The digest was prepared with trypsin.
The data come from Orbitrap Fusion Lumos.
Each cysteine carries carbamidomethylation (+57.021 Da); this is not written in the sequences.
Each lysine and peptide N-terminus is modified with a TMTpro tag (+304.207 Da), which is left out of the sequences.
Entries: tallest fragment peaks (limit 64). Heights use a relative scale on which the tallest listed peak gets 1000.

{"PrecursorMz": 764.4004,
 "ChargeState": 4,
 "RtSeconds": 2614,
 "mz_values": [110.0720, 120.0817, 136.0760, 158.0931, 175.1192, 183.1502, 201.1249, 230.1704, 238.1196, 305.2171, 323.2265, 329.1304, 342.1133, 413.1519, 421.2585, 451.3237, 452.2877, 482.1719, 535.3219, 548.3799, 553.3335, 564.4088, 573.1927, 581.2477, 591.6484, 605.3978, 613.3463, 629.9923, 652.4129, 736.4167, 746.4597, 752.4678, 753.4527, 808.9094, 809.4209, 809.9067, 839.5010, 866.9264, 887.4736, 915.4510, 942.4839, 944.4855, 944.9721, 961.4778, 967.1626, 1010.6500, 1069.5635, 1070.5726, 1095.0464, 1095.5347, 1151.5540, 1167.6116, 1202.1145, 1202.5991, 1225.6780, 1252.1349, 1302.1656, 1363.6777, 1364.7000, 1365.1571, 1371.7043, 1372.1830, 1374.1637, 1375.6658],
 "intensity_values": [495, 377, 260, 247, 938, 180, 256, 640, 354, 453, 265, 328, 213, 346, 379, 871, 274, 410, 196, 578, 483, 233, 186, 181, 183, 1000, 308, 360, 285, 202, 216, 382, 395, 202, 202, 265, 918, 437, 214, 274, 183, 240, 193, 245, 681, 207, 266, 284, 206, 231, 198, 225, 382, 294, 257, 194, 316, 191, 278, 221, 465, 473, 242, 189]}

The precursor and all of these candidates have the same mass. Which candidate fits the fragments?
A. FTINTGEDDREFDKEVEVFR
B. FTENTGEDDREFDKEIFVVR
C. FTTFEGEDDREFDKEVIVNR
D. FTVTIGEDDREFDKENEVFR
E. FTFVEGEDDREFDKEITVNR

Select D (FTVTIGEDDREFDKENEVFR). Matches among the b and y ions: 5 for A, 4 for B, 4 for C, 17 for D and 4 for E.

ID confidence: 0.99
Peak labels: 120.0817 (immonium F); 158.0931 (y1-NH3); 175.1192 (y1); 305.2171 (tag ion); 421.2585 (y3); 452.2877 (b1); 535.3219 (b2-H2O); 553.3335 (b2); 591.6484 (y11^3); 613.3463 (y7^2); 629.9923 (y12^3); 652.4129 (b3); 753.4527 (b4); 808.9094 (y10^2); 915.4510 (b13^2); 944.4855 (y12^2); 1095.0464 (y15^2); 1151.5540 (y16^2); 1167.6116 (b8); 1202.1145 (y17^2); 1225.6780 (y7); 1302.1656 (y19^2)